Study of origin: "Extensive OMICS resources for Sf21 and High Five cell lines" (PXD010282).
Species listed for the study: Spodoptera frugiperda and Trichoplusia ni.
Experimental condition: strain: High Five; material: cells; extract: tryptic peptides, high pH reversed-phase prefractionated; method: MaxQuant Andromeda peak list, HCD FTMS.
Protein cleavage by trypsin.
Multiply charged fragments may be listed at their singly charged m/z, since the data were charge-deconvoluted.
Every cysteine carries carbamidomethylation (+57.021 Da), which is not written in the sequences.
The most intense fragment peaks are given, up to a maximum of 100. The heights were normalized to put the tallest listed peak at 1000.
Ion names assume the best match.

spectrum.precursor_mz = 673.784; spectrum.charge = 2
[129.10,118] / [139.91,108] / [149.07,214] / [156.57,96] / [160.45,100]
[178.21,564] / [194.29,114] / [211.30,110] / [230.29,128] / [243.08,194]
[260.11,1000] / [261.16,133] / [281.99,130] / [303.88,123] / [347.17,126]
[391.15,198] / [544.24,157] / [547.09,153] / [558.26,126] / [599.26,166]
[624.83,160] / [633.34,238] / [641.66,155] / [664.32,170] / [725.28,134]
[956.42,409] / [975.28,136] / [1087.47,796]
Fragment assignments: y2 +NK at 261.16; y5 +HEH at 664.32; y7 +YE at 956.42; y8 +M at 1087.47; y8++ at 544.24; b2 +MQ at 260.11; b3 +M at 391.15; y1-H2O at 129.10; y9-H2O++ at 599.26; b2-NH3 at 243.08
Top hit: MQMYEHEHNK
Probability: 90%
Modified residues: none; Formula: C56H83N17O18S2; Monoisotopic mass: 1345.5543 Da; Share of listed intensity explained: 53%; Bonds covered: 4 of 9; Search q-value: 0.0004; Precursor neutral mass: 1345.553 Da